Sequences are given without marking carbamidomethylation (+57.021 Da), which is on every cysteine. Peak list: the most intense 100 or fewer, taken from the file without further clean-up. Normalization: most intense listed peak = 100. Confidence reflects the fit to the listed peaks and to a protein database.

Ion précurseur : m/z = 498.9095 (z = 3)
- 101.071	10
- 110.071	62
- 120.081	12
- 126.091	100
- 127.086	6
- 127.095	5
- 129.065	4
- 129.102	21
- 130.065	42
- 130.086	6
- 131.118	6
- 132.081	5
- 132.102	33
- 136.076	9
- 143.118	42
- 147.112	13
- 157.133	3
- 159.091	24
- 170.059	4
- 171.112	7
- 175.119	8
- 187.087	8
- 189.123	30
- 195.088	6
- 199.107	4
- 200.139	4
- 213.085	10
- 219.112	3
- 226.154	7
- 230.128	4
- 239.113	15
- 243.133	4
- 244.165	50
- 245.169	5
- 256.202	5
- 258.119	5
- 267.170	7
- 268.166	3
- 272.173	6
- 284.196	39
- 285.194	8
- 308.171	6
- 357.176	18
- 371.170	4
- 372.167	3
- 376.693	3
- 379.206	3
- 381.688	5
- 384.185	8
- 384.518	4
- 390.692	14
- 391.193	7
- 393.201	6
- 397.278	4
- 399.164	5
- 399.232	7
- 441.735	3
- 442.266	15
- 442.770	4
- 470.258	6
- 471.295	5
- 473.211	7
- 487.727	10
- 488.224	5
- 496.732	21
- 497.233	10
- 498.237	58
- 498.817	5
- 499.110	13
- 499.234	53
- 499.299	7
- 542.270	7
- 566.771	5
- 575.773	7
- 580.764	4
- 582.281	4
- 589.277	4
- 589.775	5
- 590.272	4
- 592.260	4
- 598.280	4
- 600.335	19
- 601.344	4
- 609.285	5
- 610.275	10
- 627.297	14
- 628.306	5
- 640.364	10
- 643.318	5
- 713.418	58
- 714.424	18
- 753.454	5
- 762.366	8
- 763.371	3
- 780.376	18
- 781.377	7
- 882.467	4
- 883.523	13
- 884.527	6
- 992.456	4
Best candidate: HTYAHK[+42.0106]PDWQGI
Confidence: confident, 99%
Formula: C69H95N19O19 | Monoisotopic mass: 1493.7052 Da | Precursor error: +1.0 ppm | Intensity explained: 41% | Bonds covered: 8 of 11 | Organism: Streptomyces coelicolor | Observed mass: 1493.707 Da
Assignments: 126.09 imm(K(ac)-NH3); 110.07 imm(H); 143.12 imm(K(ac)); 132.10 y1; 189.12 y2; 159.09 imm(W); 496.73 b8 2+; 780.38 b6; 239.11 b2; 390.69 b6 2+; 487.73 b8-H2O 2+; 497.23 b8 2+ isotope; 610.28 b5; 101.07 imm(Q); 136.08 imm(Y); 762.37 b6-H2O; 391.19 b6 2+ isotope; 473.21 b4; 171.11 y2-H2O; 542.27 internal-YAHK[+42.0106]; 781.38 b6 isotope; 381.69 b6-H2O 2+; 127.10 imm(K(ac)-NH3) isotope; 488.22 b8-H2O 2+ isotope; 589.78 b9 2+; 399.16 internal-PDW; 992.46 b8; 590.27 b9 2+ isotope; 582.28 a5; 592.26 b5-H2O; 580.76 b9-H2O 2+; 372.17 internal-YAH; 763.37 b6-H2O isotope; 379.21 internal-AHK[+42.0106]

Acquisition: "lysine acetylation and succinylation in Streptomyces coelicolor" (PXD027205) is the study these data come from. In terms of species, the sample is from Streptomyces coelicolor. Sample details: strain: M145; material: mycelium cells; medium: TSB with 50 mM glucose; time: log phase, 2 days. Proteins were proteolysed with trypsin. Measured on Q Exactive HF-X (HCD).